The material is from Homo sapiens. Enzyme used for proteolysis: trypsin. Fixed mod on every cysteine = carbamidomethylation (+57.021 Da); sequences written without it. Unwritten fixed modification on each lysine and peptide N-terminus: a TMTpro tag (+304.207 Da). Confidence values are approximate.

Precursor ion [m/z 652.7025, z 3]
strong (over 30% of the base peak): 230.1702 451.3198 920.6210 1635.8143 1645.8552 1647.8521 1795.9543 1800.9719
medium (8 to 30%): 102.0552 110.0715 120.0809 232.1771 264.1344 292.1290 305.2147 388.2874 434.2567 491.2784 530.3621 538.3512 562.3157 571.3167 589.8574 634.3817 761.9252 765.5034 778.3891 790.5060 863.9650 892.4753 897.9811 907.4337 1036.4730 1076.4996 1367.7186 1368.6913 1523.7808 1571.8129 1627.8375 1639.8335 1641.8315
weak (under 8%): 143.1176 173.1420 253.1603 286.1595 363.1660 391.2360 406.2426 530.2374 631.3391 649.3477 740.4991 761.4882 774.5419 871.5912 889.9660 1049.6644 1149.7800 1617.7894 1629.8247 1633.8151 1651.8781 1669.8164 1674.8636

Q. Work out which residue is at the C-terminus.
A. The residue is lysine (K).

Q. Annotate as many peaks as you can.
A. y5 920.6210; y1 451.3198; b1 434.2567; y2 538.3512; tag ion 305.2147; b7 1036.4730; y11 2+ 761.9252; b5 778.3891; b6 907.4337; imm. E 102.0552; y4-NH3 790.5060; y7 2+ 589.8574; b3 562.3157; b2 491.2784; b4 649.3477; y6 1049.6644; b4-H2O 631.3391

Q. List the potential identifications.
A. EGASEEEIRLSK
Conf.: 99%

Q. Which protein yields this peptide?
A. Liver carboxylesterase 1 (CES1, P23141), residues 483 to 494.

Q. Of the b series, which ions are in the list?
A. b1, b2, b3, b4, b5, b6 and b7.

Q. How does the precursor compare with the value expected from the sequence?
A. Referenced to the computed m/z of 652.7013, the error is +1.8 ppm.